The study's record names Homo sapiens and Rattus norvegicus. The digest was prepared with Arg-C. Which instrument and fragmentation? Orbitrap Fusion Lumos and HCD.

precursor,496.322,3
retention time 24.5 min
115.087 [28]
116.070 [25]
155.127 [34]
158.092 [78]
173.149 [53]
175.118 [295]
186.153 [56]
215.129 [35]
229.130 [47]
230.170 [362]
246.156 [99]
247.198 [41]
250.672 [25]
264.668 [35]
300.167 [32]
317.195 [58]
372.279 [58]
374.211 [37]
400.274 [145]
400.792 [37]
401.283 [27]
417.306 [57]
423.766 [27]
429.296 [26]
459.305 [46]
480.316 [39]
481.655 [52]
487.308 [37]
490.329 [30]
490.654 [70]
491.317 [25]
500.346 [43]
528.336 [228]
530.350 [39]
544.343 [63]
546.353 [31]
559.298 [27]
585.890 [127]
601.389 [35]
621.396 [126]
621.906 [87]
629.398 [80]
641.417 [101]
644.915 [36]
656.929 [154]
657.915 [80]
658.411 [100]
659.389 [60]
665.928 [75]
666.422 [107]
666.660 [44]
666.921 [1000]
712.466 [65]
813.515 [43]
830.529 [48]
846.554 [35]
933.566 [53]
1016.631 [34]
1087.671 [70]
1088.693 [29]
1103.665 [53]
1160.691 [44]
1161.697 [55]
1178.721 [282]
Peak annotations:
175.12 → y1
246.16 → y2
317.20 → y3
423.77 → y6²⁺
480.32 → y7²⁺
1087.67 → y8
544.34 → y8²⁺
400.27 → b1
528.34 → b2
264.67 → b2²⁺
641.42 → b3
712.47 → b4
813.52 → b5
585.89 → b6²⁺
621.40 → b7²⁺
656.93 → b8²⁺
158.09 → y1-NH3
229.13 → y2-NH3
300.17 → y3-NH3
372.28 → a1
500.35 → a2
490.65 → prec-NH3³⁺
530.35 → int ATK[TMT6plex]
601.39 → int ATK[TMT6plex]A
230.17 → whole tag
Leading candidate: [TMT6plex]-K[Acetyl]QLATK[TMT6plex]AAR
Reliability: 0.90
Could also be: none
Formula: C60[13C]8H121N17[15N]2O17 | Monoisotopic mass: 1485.9397 Da | Explained intensity: 45% | Backbone bonds with an ion: 8 of 8 | Neutral mass: 1485.944 Da